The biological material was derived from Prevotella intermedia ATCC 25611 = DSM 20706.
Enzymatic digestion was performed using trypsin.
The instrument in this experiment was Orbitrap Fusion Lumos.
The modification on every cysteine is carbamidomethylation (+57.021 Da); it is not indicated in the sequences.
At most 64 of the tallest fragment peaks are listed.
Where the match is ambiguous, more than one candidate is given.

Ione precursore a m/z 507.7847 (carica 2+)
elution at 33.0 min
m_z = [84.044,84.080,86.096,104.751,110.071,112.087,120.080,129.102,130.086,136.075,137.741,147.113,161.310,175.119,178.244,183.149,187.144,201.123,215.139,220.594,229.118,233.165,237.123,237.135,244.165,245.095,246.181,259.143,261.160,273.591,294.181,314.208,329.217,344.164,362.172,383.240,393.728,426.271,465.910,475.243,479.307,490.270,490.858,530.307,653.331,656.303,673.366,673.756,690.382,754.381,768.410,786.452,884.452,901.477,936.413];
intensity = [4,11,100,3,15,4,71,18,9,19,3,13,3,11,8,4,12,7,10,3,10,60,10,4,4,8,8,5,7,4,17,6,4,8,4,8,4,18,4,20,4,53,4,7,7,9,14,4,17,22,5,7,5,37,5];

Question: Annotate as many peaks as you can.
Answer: 84.080: imm K-NH3, 86.096: imm L/I, 110.071: imm H, 120.080: imm F, 129.102: y1-H2O, 130.086: y1-NH3, 147.113: y1, 201.123: a2, 229.118: b2, 237.135: internal-HV, 246.181: y2, 314.208: a3, 383.240: y3, 393.728: y6^2, 530.307: y4, 673.366: y5, 786.452: y6, 884.452: y7-NH3, 901.477: y7

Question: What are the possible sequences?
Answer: IDIE(+14.02)FHVK
Posterior probability: 0.90

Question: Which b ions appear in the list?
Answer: b2.

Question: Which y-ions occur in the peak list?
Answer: y1, y2, y3, y4, y5, y6 and y7.

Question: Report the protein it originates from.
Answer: OsmC family peroxiredoxin (CTI18_10900, A0A0T7APB1), residues 91 to 98; it is shared, with other genes numbering 6.

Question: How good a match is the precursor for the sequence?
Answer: That is an error of +0.3 ppm, since the calculated m/z is 507.7846.